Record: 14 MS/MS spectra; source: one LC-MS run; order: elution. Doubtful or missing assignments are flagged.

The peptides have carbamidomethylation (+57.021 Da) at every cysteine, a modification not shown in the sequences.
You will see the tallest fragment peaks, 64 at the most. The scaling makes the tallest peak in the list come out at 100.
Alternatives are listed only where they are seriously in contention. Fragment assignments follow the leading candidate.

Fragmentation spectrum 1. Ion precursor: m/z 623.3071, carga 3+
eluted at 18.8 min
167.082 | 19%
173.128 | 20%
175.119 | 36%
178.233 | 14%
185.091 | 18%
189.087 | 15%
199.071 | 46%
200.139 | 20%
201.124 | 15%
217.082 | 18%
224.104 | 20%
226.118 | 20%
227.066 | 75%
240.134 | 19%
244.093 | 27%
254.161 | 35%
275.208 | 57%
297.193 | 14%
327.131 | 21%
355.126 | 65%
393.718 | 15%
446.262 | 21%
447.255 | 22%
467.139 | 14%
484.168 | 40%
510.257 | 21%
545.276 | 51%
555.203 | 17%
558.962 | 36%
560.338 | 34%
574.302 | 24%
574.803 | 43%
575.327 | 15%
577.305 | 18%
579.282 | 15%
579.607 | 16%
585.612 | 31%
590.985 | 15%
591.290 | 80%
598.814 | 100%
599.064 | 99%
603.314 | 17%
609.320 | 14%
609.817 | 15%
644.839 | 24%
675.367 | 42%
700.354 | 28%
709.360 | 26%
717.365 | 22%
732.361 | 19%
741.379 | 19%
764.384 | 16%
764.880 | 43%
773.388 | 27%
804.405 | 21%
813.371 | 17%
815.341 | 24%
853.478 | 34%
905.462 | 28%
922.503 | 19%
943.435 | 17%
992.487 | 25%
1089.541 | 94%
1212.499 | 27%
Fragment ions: 175.119: y(1), 1089.541: y(10), 545.276: y(10)^2, 700.354: y(13)^2, 764.384: y(14)^2, 992.487: b(10)
Putative peptide: EGPGQPGRGRVDSEPSSR - about even, 55%
Neutral mass: 1866.899 Da

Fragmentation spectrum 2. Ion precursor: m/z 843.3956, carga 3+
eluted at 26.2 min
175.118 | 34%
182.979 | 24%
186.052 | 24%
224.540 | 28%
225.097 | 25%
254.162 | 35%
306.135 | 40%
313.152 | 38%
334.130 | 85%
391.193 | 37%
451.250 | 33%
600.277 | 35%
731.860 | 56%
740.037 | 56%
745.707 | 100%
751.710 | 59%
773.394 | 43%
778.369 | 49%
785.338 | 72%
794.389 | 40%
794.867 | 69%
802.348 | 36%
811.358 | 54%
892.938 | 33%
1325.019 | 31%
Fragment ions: nothing assigned
Putative peptide: not identified
Neutral mass: 2527.165 Da

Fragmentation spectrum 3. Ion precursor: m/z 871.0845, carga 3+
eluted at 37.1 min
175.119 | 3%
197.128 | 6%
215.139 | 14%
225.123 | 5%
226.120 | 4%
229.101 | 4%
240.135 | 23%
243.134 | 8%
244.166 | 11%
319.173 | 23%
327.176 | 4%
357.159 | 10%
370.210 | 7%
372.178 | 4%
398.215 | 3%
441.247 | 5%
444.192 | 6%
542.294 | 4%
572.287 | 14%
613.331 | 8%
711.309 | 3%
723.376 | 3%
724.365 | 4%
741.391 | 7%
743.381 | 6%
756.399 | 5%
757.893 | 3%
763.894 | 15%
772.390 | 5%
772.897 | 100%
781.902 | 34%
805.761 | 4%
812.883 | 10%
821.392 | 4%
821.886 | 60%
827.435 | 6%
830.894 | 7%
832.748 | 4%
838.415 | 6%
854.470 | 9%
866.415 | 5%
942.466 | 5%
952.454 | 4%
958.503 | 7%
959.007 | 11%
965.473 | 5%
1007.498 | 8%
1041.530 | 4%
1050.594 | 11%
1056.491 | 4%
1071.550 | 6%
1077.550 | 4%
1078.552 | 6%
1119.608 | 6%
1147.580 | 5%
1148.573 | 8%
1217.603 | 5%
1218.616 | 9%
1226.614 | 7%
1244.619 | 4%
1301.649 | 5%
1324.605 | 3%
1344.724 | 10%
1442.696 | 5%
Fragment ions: 244.166: y(2), 711.309: y(7), 952.454: y(9), 1148.573: y(11), 1056.491: y(19)^2, 243.134: b(2), 372.178: b(3), 1071.550: b(9), 370.210: y(4)-H3PO4, 441.247: y(5)-H3PO4, 542.294: y(6)-H3PO4, 613.331: y(7)-H3PO4, 741.391: y(8)-H3PO4, 854.470: y(9)-H3PO4, 1050.594: y(11)-H3PO4, 1217.603: y(12)-H3PO4, 1442.696: y(14)-H3PO4, 1007.498: y(19)-H3PO4^2, 225.123: b(2)-H2O, 821.392: b(14)-H2O^2, 821.886: b(14)-NH3^2, 215.139: a(2), 838.415: prec-H3PO4^3, 357.159: int. PMQ, 444.192: int. PMQS, 572.287: int. PMQSK
Putative peptide: ELEKPMQSKPQS(ph)PVIQATAGS(ph)PK - almost certain, 98%
Mods: phosphorylation on S12 and phosphorylation on S21; Molecular formula: C106H181N29O41P2S; Precursor mass error: +5.8 ppm; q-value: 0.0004; Neutral mass: 2610.232 Da; Residues the ladder does not order: E1-L2, P5-K9, P10-S12, P13-V14, I15-Q16, A17-S21, P22-K23
Probable co-eluting peptide: QTAASAGLVDAPAPSAASR/2 at m/z 870.95, with 175.119: y(1), 756.399: y(8), 827.435: y(9), 942.466: y(10), 1041.530: y(11)

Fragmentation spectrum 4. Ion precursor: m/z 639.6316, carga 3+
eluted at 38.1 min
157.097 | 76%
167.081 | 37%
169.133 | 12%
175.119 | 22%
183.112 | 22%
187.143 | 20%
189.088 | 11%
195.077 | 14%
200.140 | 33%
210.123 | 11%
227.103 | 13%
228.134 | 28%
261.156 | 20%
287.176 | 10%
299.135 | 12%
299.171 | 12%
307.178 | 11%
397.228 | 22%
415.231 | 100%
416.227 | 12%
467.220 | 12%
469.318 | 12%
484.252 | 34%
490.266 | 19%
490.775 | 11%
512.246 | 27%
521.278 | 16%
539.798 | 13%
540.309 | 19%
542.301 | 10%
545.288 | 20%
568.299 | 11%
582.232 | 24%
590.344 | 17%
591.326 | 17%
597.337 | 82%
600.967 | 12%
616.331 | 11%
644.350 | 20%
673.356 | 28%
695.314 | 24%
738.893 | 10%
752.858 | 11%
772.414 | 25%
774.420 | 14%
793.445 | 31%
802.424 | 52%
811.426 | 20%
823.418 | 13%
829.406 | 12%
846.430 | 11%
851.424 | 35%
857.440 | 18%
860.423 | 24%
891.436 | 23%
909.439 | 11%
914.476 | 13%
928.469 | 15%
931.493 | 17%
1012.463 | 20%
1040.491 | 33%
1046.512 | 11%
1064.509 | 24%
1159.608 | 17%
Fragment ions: 261.156: y(2), 415.231: y(4), 582.232: y(5), 695.314: y(6), 891.436: y(8), 157.097: b(2), 228.134: b(3), 772.414: b(8), 484.252: y(5)-H3PO4, 597.337: y(6)-H3PO4, 299.171: y(6)-H3PO4^2, 397.228: y(8)-H3PO4^2, 860.423: y(17)-H3PO4^2, 210.123: b(3)-H2O, 928.469: b(10)-H3PO4, 200.140: a(3), 189.088: int. ST
Putative peptide: VGASTKLDSS(ph)PVLS(ph)PGNK - more likely than not, 70%; else VGASTKLDS(ph)SPVLS(ph)PGNK - less likely, 30%
These differ only in where the modification sits.
Neutral mass: 1915.873 Da

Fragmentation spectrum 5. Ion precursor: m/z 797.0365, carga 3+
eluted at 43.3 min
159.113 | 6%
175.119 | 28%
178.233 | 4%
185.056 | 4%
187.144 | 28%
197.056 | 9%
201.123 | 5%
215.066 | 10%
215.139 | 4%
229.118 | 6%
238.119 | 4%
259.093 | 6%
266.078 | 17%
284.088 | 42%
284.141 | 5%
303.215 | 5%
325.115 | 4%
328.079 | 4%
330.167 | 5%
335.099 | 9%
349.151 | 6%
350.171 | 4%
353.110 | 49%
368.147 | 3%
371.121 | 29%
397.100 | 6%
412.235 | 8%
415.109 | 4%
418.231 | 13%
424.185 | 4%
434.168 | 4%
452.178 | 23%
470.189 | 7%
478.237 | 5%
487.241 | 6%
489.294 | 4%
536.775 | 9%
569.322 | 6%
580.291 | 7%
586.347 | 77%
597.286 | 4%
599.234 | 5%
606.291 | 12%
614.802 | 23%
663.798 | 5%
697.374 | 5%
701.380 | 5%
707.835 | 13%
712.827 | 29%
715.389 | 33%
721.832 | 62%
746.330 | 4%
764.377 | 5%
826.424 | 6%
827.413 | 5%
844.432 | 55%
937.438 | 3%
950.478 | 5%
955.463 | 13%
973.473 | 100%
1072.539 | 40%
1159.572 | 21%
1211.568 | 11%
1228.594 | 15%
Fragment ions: nothing assigned
Putative peptide: unknown
Neutral mass: 2388.088 Da

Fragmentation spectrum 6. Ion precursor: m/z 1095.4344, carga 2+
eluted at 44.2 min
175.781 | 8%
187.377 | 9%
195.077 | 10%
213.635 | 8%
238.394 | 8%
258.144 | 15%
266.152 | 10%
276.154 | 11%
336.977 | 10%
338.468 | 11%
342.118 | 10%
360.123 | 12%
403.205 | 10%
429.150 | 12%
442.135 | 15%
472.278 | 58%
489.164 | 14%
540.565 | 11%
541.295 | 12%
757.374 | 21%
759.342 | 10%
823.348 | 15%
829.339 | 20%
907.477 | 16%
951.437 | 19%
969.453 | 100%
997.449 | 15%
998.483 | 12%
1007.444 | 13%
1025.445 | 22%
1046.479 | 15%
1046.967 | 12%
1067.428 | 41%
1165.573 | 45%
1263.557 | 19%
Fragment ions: 276.154: y(2), 472.278: y(4), 1067.428: y(9), 1263.557: y(11), 258.144: y(2)-H2O, 541.295: y(5)-H3PO4, 757.374: y(7)-H3PO4, 969.453: y(9)-H3PO4, 1165.573: y(11)-H3PO4, 829.339: b(8)-H3PO4, 1025.445: b(10)-H3PO4, 360.123: int. PM(ox)D, 489.164: int. PM(ox)DE
Putative peptide: ASLS(ph)PM(ox)DEPVPDSES(ph)PVEK - more likely than not, 75%; else AS(ph)LSPM(ox)DEPVPDSES(ph)PVEK - less likely, 10%
These differ only in where the modification sits.
Neutral mass: 2188.854 Da

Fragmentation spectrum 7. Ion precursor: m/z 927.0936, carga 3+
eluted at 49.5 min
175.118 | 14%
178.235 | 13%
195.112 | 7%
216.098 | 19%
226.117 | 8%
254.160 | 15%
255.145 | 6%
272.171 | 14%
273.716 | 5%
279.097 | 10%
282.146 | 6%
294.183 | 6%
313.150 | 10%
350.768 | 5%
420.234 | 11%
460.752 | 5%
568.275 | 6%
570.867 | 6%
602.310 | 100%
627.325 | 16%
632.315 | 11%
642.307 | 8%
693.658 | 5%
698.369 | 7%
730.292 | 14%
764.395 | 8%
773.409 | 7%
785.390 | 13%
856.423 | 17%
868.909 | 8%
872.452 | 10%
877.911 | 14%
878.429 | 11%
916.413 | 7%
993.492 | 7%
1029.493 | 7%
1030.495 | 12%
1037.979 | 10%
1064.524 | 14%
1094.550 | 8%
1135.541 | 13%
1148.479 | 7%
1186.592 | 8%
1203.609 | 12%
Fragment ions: 175.118: y(1), 272.171: y(2), 627.325: y(6), 698.369: y(7), 785.390: y(8), 856.423: y(9), 1064.524: y(11), 1135.541: y(12), 568.275: y(12)^2, 632.315: y(13)^2, 254.160: y(2)-H2O, 255.145: y(2)-NH3, 872.452: y(18)-H3PO4^2, 279.097: b(3)-NH3, 877.911: b(17)-H3PO4^2, 226.117: int. APG, 313.150: int. PSQ
Putative peptide: (pyro)-QPSQPTTSQS(ph)LGQLQAHAASAPGSNPR - more likely than not, 65%; else (pyro)-QPSQPT(ph)TSQSLGQLQAHAASAPGSNPR - less likely, 10%; else (pyro)-QPSQPTTS(ph)QSLGQLQAHAASAPGSNPR - less likely, 10%; else (pyro)-QPSQPTT(ph)SQSLGQLQAHAASAPGSNPR - less likely, 5%
These differ only in where the modification sits.
Neutral mass: 2778.259 Da

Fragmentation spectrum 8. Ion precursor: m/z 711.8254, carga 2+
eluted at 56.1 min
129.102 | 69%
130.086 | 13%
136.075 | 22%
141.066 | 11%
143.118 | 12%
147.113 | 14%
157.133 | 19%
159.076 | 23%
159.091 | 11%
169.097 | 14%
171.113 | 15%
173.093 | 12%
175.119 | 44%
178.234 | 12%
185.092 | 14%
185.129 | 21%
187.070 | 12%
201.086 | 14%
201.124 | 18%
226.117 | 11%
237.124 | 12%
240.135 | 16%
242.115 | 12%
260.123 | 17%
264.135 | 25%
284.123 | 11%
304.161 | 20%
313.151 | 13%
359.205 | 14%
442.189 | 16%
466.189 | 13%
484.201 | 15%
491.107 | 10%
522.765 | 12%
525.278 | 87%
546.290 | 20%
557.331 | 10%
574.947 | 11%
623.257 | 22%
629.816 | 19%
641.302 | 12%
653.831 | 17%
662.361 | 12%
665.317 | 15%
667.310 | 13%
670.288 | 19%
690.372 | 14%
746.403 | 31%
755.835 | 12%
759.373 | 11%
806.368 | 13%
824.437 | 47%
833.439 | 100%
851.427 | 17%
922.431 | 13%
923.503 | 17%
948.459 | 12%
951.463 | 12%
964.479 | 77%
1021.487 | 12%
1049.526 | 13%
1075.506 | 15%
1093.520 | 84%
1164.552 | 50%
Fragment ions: 175.119: y(1), 359.205: y(3), 623.257: y(5), 922.431: y(7), 1021.487: y(8), 525.278: y(5)-H3PO4, 824.437: y(7)-H3PO4, 923.503: y(8)-H3PO4, 484.201: b(5)-NH3, 670.288: b(6)-NH3, 159.091: immonium W
Putative peptide: QDGTVWIPS(ph)PSR - more likely than not, 75%
Neutral mass: 1421.636 Da

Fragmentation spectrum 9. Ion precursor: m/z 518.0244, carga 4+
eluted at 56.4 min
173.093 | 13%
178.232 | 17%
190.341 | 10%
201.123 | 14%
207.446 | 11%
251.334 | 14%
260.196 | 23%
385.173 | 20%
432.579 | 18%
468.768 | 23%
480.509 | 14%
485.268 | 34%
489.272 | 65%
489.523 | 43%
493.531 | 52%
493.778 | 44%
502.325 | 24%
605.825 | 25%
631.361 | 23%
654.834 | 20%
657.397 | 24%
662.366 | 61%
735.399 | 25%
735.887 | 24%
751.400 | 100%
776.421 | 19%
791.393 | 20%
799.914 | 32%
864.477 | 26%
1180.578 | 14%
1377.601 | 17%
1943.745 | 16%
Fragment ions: nothing assigned
Putative peptide: none found
Neutral mass: 2068.068 Da

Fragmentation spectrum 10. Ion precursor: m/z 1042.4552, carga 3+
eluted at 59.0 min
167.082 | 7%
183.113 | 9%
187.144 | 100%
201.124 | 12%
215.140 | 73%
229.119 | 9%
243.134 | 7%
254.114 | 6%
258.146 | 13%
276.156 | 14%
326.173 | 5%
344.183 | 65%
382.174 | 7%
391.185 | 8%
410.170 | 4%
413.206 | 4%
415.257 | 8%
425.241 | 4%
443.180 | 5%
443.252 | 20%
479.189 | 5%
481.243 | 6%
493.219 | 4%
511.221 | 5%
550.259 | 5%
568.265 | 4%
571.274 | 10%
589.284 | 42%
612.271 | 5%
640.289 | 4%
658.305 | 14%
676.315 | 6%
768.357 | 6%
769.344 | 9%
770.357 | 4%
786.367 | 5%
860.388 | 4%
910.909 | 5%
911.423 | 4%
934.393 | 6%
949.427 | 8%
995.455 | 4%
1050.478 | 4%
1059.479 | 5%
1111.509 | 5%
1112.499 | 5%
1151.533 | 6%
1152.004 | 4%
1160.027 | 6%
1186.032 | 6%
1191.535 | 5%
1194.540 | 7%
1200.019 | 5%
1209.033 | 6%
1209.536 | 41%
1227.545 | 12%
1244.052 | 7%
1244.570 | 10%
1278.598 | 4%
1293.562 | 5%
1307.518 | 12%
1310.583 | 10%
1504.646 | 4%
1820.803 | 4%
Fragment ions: 276.156: y(2), 391.185: y(3), 589.284: y(5), 1307.518: y(10), 1209.033: y(22)^2, 215.140: b(2), 344.183: b(3), 443.252: b(4), 258.146: y(2)-H2O, 571.274: y(5)-H2O, 658.305: y(6)-H3PO4, 786.367: y(7)-H3PO4, 949.427: y(8)-H3PO4, 1112.499: y(9)-H3PO4, 1209.536: y(10)-H3PO4, 1310.583: y(11)-H3PO4, 860.388: y(16)-H3PO4^2, 1820.803: y(17)-H3PO4, 910.909: y(17)-H3PO4^2, 1111.509: y(21)-H3PO4^2, 1160.027: y(22)-H3PO4^2, 1200.019: y(22)-H2O^2, 326.173: b(3)-H2O, 425.241: b(4)-H2O, 187.144: a(2), 415.257: a(4), 183.113: int. VT-H2O, 201.124: int. VT, 229.119: int. EV, 243.134: int. LE, 443.180: int. PTDE
Putative peptide: TLEVVS(ph)PSQSVTGSAGHTPYYQS(ph)PTDEK - highly likely, 90%
Mods: phosphorylation on S6 and phosphorylation on S23; Molecular formula: C128H199N33O54P2; Precursor mass error: +3.9 ppm; Neutral mass: 3124.344 Da; Residues the ladder does not order: T1-L2, V5-S6, P7-T18, P19-S23, P24-T25, E27-K28

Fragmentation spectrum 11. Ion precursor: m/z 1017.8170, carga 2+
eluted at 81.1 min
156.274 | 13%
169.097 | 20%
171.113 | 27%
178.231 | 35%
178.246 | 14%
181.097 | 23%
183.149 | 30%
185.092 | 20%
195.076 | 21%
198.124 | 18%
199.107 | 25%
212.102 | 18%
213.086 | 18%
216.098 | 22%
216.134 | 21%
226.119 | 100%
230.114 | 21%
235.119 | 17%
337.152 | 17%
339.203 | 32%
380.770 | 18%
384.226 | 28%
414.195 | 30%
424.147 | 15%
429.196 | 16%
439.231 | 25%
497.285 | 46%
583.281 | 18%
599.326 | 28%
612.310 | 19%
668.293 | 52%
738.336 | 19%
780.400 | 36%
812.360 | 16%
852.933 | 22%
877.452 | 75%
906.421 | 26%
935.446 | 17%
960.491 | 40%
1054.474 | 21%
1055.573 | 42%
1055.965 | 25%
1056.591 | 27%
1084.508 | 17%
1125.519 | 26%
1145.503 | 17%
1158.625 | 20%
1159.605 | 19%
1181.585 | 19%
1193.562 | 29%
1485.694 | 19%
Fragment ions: nothing assigned
Putative peptide: no reliable match
Neutral mass: 2033.619 Da

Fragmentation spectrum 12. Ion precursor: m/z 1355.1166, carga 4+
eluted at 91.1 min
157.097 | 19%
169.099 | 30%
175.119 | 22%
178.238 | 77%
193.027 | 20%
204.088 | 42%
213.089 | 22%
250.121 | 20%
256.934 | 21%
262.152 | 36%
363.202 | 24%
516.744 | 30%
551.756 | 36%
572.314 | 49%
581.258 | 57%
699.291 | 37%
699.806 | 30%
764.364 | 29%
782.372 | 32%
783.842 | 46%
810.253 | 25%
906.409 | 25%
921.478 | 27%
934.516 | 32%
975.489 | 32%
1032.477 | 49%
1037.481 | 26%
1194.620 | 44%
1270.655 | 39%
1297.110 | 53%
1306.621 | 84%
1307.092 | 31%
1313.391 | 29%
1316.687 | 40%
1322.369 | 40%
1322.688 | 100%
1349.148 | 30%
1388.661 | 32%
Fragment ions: nothing assigned
Putative peptide: none found
Neutral mass: 5416.437 Da

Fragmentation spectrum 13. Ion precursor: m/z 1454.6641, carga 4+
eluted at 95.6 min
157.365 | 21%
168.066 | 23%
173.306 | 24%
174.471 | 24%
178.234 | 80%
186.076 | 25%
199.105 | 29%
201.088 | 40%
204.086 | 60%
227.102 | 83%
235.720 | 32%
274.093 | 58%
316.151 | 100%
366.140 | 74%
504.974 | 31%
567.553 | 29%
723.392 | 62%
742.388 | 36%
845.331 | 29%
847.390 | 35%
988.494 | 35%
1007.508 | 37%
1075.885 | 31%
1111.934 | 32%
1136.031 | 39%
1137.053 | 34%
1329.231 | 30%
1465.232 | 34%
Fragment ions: nothing assigned
Putative peptide: no reliable match
Neutral mass: 5814.627 Da

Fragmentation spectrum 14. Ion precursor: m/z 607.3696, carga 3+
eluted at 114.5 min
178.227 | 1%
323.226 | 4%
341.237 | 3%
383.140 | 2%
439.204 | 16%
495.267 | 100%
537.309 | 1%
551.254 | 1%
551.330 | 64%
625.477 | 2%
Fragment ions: nothing assigned
Putative peptide: no reliable match
Neutral mass: 1819.087 Da

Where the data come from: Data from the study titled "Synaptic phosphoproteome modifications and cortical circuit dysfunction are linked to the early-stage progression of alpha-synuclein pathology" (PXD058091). Taxon: Mus musculus. Mice were injected in the cortex or striatum with mouse alpha-synuclein preformed fibrils (PFFs) or monomeric alpha-synuclein as control to model early synucleinopathy. Phosphoproteomics of sensorimotor cortex homogenates 3 months post-injection compares PFF- versus monomer-injected animals for each injection site. Conditions of this sample: strain: C57; material: sensorimotor cortex homogenate; treatment: monomeric alpha-synuclein (control); time: 3 months post-injection; extract: phosphopeptide enrichment (PolyMAC). Proteolysis: trypsin. Spectra were recorded on Orbitrap Fusion Lumos using HCD fragmentation.